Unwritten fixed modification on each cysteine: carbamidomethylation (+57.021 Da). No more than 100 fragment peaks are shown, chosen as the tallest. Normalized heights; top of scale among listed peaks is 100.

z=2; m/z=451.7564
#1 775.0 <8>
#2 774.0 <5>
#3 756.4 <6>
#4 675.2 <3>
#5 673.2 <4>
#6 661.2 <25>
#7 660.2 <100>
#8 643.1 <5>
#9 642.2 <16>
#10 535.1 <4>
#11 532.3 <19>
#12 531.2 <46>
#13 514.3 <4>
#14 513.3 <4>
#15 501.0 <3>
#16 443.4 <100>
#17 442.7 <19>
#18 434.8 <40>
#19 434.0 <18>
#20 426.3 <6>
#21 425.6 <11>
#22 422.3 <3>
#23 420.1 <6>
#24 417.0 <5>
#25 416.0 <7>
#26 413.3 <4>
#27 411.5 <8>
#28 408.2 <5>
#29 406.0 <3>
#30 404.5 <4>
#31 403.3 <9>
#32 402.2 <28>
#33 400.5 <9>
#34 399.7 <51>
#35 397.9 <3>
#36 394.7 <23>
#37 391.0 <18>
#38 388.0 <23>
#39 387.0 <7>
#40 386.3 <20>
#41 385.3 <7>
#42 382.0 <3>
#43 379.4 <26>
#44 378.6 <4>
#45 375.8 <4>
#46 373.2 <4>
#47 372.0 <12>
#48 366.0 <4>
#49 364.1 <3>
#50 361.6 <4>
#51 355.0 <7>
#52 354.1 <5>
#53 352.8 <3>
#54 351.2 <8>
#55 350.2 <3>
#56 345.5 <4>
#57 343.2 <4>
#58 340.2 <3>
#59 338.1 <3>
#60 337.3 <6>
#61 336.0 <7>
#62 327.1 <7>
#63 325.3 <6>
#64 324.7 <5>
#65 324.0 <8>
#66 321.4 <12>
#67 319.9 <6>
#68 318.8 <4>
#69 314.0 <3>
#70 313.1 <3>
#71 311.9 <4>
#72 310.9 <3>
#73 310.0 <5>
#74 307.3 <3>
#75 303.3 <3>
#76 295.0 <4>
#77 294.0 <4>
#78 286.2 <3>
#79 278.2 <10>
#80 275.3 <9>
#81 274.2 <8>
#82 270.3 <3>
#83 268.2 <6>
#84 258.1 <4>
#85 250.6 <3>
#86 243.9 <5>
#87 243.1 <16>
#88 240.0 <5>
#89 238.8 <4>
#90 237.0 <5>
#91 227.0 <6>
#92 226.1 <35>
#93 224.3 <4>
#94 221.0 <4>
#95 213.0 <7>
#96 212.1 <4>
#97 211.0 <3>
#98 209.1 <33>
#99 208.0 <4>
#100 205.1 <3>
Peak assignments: 402.2: y3 +VRK | 531.2: y4 +E | 660.2: y5 +E | 394.7: y6++ +K | 243.1: b2 +NK | 372.0: b3 +E | 756.4: b6 +EVR | 642.2: y5-H2O | 226.1: b2-NH3 | 354.1: b3-H2O | 355.0: b3-NH3 | 442.7: p-H2O++ | 443.4: p-NH3++ | 403.3: y3 iso1 | 532.3: y4 iso1 | 643.1: y5-H2O iso1 | 661.2: y5 iso1
Candidate sequences:
- NKEEVRK (99%)
Error: +0.1 ppm | Intensity explained: 44% | Cleavages seen: 5 of 6 | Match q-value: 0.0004 | Order taken from the database: V5-R6

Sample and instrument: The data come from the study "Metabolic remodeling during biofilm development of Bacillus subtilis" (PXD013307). Taxonomy: Bacillus subtilis subsp. subtilis NCIB 3610 = ATCC 6051 = DSM 10. Sample conditions: strain: NCIB 3610; material: pellicle biofilm cells; time: 28 h. The sample was digested using trypsin. The method of fragmentation was HCD. Fragment tolerance: 0.5 m/z.